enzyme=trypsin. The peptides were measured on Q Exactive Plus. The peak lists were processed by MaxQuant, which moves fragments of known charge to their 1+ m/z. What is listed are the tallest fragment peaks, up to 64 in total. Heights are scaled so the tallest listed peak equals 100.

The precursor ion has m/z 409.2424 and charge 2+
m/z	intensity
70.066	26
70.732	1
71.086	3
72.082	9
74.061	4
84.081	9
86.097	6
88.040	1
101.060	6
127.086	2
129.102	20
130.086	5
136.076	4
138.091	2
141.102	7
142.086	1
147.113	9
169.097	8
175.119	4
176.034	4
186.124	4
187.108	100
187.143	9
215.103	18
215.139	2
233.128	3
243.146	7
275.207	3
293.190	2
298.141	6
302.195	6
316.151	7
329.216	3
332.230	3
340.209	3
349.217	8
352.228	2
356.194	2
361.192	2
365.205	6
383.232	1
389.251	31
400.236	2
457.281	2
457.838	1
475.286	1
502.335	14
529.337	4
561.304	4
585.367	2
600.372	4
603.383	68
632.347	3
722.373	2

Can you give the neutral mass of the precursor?
Result 816.470 Da; calc: (m/z − 1.00728) × 2.

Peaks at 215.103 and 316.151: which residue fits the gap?
Gap: 101.048 | Match: threonine (T) | Residue mass: 101.048

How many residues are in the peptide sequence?
8 residues in total.

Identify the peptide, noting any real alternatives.
DVTIGGKK - 99%

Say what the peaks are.
147.113 [y1] | 275.207 [y2] | 332.230 [y3] | 389.251 [y4] | 502.335 [y5] | 603.383 [y6] | 302.195 [y6²⁺] | 215.103 [b2] | 316.151 [b3] | 129.102 [y1-H2O] | 130.086 [y1-NH3] | 585.367 [y6-H2O] | 293.190 [y6-H2O²⁺] | 298.141 [b3-H2O] | 88.040 [a1] | 187.108 [a2] | 400.236 [precursor-H2O²⁺] | 186.124 [internal GK] | 187.143 [internal TI-CO] | 215.139 [internal TI] | 243.146 [internal GGK] | 72.082 [V immonium] | 74.061 [T immonium] | 84.081 [K-NH3 immonium] | 86.097 [L/I immonium]

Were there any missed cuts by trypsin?
1, namely after K7.

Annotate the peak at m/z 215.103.
m/z 215.103 is assigned as b2, that is, the first 2 residues (DV), charge 1+.